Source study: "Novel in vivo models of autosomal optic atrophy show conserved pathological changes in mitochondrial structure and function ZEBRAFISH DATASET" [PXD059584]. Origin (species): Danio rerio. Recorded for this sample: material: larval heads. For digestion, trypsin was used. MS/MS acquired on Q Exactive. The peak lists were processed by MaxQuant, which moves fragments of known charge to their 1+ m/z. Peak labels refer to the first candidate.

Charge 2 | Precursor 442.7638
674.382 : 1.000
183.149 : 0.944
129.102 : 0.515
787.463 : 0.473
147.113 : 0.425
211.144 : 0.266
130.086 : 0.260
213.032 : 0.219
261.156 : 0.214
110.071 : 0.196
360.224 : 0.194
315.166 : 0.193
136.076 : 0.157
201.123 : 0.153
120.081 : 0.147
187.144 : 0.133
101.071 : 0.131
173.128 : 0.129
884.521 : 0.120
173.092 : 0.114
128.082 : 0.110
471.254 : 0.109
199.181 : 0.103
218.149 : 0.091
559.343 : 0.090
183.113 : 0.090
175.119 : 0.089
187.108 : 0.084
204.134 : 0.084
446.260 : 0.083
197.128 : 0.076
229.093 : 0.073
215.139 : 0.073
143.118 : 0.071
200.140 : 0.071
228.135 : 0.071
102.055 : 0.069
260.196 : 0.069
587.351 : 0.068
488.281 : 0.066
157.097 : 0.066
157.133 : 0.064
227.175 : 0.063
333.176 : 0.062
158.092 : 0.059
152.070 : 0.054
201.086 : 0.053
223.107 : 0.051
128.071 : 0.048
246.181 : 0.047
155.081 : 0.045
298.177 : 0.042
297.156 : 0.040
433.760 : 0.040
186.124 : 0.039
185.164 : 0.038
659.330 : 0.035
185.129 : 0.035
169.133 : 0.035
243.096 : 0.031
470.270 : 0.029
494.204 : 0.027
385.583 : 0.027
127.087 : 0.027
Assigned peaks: 101.071 [imm Q], 129.102 [y1-H2O], 130.086 [y1-NH3], 147.113 [y1], 157.097 [internal VG], 173.128 [internal LS-CO], 183.113 [internal LS-H2O], 183.149 [a2], 186.124 [y2-H2O], 187.108 [y2-NH3], 200.140 [internal VQ-CO], 201.123 [internal LS], 204.134 [y2], 211.144 [b2], 228.135 [internal VQ], 261.156 [y3], 297.156 [internal SVQ-H2O], 298.177 [b3], 315.166 [internal SVQ], 360.224 [y4], 433.760 [precursor-H2O 2+], 471.254 [y5-NH3], 488.281 [y5], 587.351 [y6], 674.382 [y7], 787.463 [y8], 884.521 [precursor]
Sequences that fit:
1. PLSVQVGGK | 99%
Modifications: none
Calculated mass: 883.5127 Da
Error: +0.4 ppm
Intensity explained: 68%
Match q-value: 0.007
Protein: Collagen alpha-1(XII) chain (col12a1b, A0A8M6YUY1)
Observed mass: 883.513 Da